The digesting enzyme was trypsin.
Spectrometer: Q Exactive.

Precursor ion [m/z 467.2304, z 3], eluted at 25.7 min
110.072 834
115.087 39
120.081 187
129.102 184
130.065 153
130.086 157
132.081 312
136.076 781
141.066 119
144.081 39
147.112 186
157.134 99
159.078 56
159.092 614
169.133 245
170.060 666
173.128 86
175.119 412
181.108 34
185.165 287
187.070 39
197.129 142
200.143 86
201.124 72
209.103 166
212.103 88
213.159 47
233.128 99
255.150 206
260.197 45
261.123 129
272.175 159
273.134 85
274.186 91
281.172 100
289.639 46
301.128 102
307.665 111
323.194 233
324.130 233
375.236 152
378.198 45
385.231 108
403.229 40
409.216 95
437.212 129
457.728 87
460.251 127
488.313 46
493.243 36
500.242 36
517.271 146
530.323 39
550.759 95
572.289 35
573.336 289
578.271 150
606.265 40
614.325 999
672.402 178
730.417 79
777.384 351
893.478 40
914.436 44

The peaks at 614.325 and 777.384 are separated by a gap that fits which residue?
The two peaks differ by 163.059; this matches tyrosine (Y), residue mass 163.063.

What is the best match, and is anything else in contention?
WLDAHYPNVER
Confidence in the match: firm, 98%

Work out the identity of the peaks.
y1 = 175.119; y3 = 403.229; y4 = 517.271; y5 = 614.325; y5++ = 307.665; y6 = 777.384; y7 = 914.436; y7++ = 457.728; y8++ = 493.243; y9++ = 550.759; y4-NH3 = 500.242; a2 = 272.175; internal-DA-CO = 159.078; internal-AH-CO = 181.108; internal-DA = 187.070; internal-AH = 209.103; internal-PN = 212.103; internal-YP-CO = 233.128; internal-YP = 261.123; internal-HY-CO = 273.134; internal-HY = 301.128; internal-DAH = 324.130; internal-LDAH = 437.212; imm H = 110.072; imm Y = 136.076; imm W = 159.092

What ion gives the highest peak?
The peak at m/z 614.325 comes from y5, that is, the last 5 residues (PNVER), charge 1+.

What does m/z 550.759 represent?
It is y9++ at m/z 550.759: the last 9 residues (DAHYPNVER), charge 2+.

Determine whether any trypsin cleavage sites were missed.
The peptide contains none.

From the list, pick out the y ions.
y1, y3, y4, y5, y6, y7, y8 and y9.